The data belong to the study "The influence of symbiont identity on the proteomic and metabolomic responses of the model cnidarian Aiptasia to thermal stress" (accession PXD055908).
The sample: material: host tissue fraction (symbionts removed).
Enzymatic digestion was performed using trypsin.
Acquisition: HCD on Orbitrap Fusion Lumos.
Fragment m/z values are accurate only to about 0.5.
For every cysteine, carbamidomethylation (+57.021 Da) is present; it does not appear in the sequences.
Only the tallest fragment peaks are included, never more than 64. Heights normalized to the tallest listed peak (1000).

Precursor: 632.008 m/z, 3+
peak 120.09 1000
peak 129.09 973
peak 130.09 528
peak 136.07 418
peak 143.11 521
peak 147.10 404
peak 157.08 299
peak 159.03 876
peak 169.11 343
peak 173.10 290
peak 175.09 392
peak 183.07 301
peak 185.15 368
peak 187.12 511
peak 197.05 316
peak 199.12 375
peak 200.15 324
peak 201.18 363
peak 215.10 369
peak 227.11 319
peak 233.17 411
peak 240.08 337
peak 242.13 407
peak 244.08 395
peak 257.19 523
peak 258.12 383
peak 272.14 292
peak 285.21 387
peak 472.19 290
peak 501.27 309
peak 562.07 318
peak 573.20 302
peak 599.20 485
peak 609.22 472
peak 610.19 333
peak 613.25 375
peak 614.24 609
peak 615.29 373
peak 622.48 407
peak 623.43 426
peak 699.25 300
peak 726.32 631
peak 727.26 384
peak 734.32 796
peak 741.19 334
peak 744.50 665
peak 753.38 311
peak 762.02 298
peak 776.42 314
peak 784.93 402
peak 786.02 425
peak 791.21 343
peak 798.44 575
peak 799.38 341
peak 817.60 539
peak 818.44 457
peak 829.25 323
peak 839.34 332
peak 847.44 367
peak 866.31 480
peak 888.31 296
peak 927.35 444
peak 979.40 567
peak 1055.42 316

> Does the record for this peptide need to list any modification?
No, there is none to report.

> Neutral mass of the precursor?
From (m/z − 1.00728) × 3 we get 1893.002 Da.

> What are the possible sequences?
LSARPSSVEQIGFFVEK [high, 99%]

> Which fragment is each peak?
immonium F 120.09
y1-H2O 129.09
y13^2+ 734.32
y6 726.32
b8 798.44
b9 927.35
y1 147.10
a3 244.08
y6 13C 727.26
b12^2+ 613.25
y15^2+ 847.44
b2 201.18
b8 13C 799.38
y7 839.34
b10 1055.42
b7 699.25
b3 272.14
a2 173.10